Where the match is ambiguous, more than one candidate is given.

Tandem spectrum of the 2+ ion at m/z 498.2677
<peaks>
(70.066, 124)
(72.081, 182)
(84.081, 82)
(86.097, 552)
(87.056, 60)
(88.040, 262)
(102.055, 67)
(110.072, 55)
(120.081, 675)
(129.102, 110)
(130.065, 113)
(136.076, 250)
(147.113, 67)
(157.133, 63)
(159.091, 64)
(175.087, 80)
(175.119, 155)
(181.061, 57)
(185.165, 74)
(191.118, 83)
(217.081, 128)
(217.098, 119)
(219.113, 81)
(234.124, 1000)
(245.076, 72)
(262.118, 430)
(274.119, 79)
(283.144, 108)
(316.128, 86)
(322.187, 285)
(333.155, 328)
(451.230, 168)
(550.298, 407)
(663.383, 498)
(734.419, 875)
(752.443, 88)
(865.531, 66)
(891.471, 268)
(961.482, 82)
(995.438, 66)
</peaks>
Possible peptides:
#1 NFALVEFR	99%
Precursor error: -2.8 ppm
Measured neutral mass: 994.521 Da
Order not fixed by the main ion series: N1-F2
Fragment ions:
72.081: immonium V
86.097: immonium L/I
87.056: a1
102.055: immonium E
120.081: immonium F
175.119: y1
191.118: internal FA-CO
219.113: internal FA
234.124: a2
262.118: b2
316.128: b3-NH3
322.187: y2
333.155: b3
451.230: y3
550.298: y4
663.383: y5
734.419: y6

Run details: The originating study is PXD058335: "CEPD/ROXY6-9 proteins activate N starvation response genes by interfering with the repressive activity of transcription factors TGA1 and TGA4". The sample was sourced from Arabidopsis thaliana. The sample: strain: Col-0; material: root; treatment: biotin 150 µM, 1 h; extract: streptavidin pull-down of biotinylated proteins. The peptides result from digestion with trypsin. Mass spectrometer: Q Exactive HF. Where isotope peaks gave a fragment's charge, it was converted to its singly charged m/z.